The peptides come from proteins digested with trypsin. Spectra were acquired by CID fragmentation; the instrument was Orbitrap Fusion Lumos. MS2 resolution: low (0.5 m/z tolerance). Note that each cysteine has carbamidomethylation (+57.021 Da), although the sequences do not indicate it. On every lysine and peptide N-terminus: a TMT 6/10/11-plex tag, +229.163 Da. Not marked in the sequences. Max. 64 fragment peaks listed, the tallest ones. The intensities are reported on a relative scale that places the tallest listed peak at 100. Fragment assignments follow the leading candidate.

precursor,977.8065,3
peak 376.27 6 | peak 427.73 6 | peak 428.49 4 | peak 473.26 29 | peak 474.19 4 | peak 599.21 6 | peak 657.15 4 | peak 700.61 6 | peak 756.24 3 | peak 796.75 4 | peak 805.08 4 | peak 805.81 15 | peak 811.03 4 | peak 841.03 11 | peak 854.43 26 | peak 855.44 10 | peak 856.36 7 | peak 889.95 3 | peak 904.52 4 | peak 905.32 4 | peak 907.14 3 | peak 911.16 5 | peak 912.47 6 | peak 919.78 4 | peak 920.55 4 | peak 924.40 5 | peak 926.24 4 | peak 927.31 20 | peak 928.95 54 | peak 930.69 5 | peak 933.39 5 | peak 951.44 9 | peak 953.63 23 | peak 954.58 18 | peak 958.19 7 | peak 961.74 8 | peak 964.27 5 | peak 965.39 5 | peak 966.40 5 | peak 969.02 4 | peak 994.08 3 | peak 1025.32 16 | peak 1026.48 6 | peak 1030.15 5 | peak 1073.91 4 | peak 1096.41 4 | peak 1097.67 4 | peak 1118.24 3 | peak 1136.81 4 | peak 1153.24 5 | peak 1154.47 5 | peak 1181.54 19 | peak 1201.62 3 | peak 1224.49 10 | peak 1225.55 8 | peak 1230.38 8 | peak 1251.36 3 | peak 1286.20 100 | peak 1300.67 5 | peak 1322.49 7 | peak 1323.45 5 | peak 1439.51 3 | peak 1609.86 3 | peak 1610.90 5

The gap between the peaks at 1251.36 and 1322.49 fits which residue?
It works out to 71.13, which fits alanine (A) (residue mass 71.04).

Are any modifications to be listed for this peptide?
Yes, phosphorylation on S4.

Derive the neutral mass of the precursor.
Using (m/z − 1.00728) × 3, the mass is 2930.398 Da.

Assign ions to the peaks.
y1+ 376.27, y5++ 427.73, y2+ 473.26, y2+ isotope 474.19, b4-H3PO4+ 599.21, b14-H3PO4++ 805.08, y12++ 805.81, y13++ 841.03, y5+ 854.43, y5+ isotope 855.44, b7-H3PO4+ 927.31, b7+ 1025.32, b7+ isotope 1026.48, y18++ 1118.24, b20-H3PO4++ or y20-H3PO4++ 1181.54, y19++ 1201.62, b10-H3PO4+ 1224.49, y20++ or b20++ 1230.38, b9+ 1251.36, b10+ 1322.49, b10+ isotope 1323.45, y12+ 1609.86

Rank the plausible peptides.
QDGS[+79.9663]QEAPEAPLSSELEPFHPK 0.99

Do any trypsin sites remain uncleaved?
None present.